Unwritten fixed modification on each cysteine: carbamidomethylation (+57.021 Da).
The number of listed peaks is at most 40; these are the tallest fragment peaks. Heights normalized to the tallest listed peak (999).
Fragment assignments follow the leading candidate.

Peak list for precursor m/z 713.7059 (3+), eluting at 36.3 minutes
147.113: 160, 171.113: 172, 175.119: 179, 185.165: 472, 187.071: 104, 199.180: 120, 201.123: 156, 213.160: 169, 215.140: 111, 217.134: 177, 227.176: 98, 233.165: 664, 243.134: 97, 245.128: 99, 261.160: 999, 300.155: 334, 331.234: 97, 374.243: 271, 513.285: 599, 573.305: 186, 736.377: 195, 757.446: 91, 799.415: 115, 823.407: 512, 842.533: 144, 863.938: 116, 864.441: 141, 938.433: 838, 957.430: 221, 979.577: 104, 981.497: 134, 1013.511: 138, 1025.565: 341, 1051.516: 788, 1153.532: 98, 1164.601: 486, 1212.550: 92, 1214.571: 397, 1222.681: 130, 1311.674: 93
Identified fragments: y1 +K (147.113), y3 +AL (331.234), y8 (842.533), y11 +NEH (1222.681), y14^2 +M[Oxidation]EV (799.415), y15^2 +E (863.938), y18^2 +GEL (1013.511), b2 +IG (171.113), b3 +E (300.155), y15^2+i (864.441)
Ranked matches: {"IGELEM[Oxidation]EVNEHGIVIEALK": "90%"}
Elemental formula: C93H155N23O32S; Theoretical neutral mass: 2138.0929 Da; Cleavages seen: 9 of 18
Probably mixed in: IFILDSYGNVQR/2 at m/z 712.88, with y1 (175.119), b2 (261.160), b3 (374.243), y6 (736.377), y7 (823.407), y8 (938.433), y9 (1051.516), y10 (1164.601), y11 (1311.674)

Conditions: Species: Pocillopora acuta. Sample conditions: material: whole larvae (pool of 10); time: stage 4 settler. Cleavage enzyme: trypsin. Instrument and fragmentation method: Q Exactive HF, HCD.